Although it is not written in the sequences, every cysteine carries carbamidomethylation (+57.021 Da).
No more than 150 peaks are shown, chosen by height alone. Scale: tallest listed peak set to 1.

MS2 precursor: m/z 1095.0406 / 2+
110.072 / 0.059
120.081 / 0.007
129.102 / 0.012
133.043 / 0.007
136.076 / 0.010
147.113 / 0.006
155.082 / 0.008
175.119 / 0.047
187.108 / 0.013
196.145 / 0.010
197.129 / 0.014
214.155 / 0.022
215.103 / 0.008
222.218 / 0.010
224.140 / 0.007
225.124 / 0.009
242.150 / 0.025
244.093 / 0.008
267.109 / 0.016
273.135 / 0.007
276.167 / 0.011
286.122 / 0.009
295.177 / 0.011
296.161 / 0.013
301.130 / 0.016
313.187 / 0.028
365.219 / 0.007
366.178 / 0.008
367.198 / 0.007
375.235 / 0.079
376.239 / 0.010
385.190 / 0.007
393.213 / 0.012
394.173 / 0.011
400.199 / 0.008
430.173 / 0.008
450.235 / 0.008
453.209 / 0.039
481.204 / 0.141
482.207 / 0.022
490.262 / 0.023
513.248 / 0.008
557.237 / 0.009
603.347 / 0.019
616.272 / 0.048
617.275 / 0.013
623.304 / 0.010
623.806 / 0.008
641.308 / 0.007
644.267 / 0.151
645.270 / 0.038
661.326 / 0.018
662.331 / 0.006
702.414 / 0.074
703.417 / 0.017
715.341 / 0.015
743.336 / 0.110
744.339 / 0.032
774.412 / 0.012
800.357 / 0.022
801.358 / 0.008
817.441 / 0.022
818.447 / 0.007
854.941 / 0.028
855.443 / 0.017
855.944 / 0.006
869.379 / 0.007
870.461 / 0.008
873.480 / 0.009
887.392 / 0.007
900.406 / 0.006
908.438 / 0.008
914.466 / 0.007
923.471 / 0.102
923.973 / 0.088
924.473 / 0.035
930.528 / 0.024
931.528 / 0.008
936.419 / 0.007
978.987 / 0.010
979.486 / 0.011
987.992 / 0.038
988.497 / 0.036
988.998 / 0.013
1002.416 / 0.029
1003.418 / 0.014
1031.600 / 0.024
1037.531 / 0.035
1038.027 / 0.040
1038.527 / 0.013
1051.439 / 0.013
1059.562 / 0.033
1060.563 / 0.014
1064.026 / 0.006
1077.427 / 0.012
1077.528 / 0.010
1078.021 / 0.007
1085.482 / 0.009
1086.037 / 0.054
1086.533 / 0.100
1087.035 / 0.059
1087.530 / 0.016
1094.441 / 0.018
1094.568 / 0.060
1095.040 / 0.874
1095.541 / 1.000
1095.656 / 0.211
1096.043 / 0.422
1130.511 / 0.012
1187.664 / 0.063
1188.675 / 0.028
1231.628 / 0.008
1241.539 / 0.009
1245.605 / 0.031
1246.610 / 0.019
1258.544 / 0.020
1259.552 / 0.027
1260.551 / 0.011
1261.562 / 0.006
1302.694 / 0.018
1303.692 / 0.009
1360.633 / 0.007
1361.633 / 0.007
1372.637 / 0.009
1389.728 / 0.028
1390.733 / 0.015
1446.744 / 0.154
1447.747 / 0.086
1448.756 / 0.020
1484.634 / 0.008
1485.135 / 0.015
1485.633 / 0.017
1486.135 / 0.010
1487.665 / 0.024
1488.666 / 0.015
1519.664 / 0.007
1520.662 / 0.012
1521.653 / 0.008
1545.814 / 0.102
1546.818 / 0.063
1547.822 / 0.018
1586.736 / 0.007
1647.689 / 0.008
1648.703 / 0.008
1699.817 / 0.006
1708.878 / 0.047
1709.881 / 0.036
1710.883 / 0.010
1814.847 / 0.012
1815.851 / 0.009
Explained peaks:
1095.541  precursor++ M+1
1095.040  precursor++
1096.043  precursor++ M+2
1446.744  y13
644.267  b5
481.204  b4
743.336  b6
923.471  y16++
1545.814  y14
1086.533  precursor-NH3++
923.973  y16++ M+1
1447.747  y13 M+1
375.235  y3
702.414  y6
1546.818  y14 M+1
1187.664  y10
1087.035  precursor-NH3++ M+1
110.072  H immonium
1086.037  precursor-H2O++
616.272  a5
1708.878  y15
175.119  y1
1038.027  y18++ M+1
453.209  a4
987.992  y17++
645.270  b5 M+1
988.497  y17++ M+1
1709.881  y15 M+1
924.473  y16++ M+2
1037.531  y18++
1059.562  y9
744.339  b6 M+1
1002.416  b9
1389.728  y12
1188.675  y10 M+1
854.941  y15++
1259.552  b11
930.528  y8
1487.665  b13
490.262  y4
817.441  y7
800.357  b7
482.207  b4 M+1
1448.756  y13 M+2
603.347  y5
1302.694  y11
1547.822  y14 M+2
855.443  y15++ M+1
703.417  y6 M+1
301.130  int. HY
1087.530  precursor-NH3++ M+2
267.109  int. EH
1390.733  y12 M+1
1488.666  b13 M+1
715.341  a6
1003.418  b9 M+1
1060.563  y9 M+1
988.998  y17++ M+2
1038.527  y18++ M+2
617.275  a5 M+1
187.108  a2
1130.511  b10
1814.847  b16
1260.551  b11 M+1
979.486  y17-H2O++ M+1
276.167  y2
376.239  y3 M+1
136.076  Y immonium
1710.883  y15 M+2
978.987  y17-H2O++
1815.851  b16 M+1
1241.539  b11-H2O
1372.637  b12
1303.692  y11 M+1
801.358  b7 M+1
931.528  y8 M+1
430.173  int. EHY
215.103  b2
400.199  int. HYV
366.178  int. VEH
818.447  y7 M+1
1586.736  b14
273.135  int. HY-CO
914.466  y16-H2O++
869.379  b8-H2O
887.392  b8
855.944  y15++ M+2
1261.562  b11 M+2
1699.817  b15
Candidates:
1) DVEHYVGSDKEIDVIDVTR (99%)
Mods: none
Chemical formula: C94H149N25O35
Mass error: +0.8 ppm
Intensity explained: 85%
Cleavages seen: 18 of 18
Source protein: Histone lysine demethylase PHF8 (PHF8, Q9UPP1)
Position in protein: 182-200
Species: Homo sapiens
Precursor neutral mass: 2188.067 Da
Order not fixed by the main ion series: none

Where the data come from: Organism of origin: Homo sapiens. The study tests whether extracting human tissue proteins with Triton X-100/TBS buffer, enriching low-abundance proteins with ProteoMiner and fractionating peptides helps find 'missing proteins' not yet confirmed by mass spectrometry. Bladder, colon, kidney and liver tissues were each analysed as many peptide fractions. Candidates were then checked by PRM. Sample details: material: bladder tissue; method: LC-MS/MS, Q Exactive HF. Digestion was done with trypsin. Fragment ions were generated by HCD.